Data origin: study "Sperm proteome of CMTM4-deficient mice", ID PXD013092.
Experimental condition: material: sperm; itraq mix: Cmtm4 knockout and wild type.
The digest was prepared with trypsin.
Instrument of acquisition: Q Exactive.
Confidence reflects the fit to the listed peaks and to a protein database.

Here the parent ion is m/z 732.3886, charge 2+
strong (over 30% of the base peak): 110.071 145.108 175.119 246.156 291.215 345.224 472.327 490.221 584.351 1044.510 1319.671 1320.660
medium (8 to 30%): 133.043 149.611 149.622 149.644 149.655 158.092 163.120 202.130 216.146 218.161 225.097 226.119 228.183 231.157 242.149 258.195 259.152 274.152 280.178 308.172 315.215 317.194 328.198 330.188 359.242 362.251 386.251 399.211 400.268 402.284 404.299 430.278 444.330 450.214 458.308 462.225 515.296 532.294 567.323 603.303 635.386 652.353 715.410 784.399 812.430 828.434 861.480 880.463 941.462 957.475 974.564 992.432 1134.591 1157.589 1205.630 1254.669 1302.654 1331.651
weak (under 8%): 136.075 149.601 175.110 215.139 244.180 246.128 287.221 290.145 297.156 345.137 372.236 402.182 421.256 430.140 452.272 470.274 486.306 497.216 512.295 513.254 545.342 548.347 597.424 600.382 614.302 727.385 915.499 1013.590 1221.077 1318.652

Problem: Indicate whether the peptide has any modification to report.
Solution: Yes. Reportable: an iTRAQ 4-plex tag on the N-terminus and carbamidomethylation on C3.

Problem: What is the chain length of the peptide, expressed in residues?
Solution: 12 residues in total.

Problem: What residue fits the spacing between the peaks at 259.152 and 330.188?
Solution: The residue mass of alanine (A) is 71.037, which matches the gap of 71.036.

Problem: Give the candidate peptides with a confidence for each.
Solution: [+144.1021]-NAC[+57.0215]LQTSSLAVR
P(correct): 99%

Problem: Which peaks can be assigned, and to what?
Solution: 133.04 [imm C(cam)], 145.11 [intact tag], 158.09 [y1-NH3], 175.12 [y1], 231.16 [a1], 259.15 [b1], 328.20 [y3-NH3], 330.19 [b2], 345.22 [y3], 402.18 [internal C[+57.0215]LQ], 458.31 [y4], 462.23 [a3], 490.22 [b3], 545.34 [y5], 603.30 [b4], 715.41 [y7-H2O], 861.48 [y8], 974.56 [y9], 1134.59 [y10], 1205.63 [y11]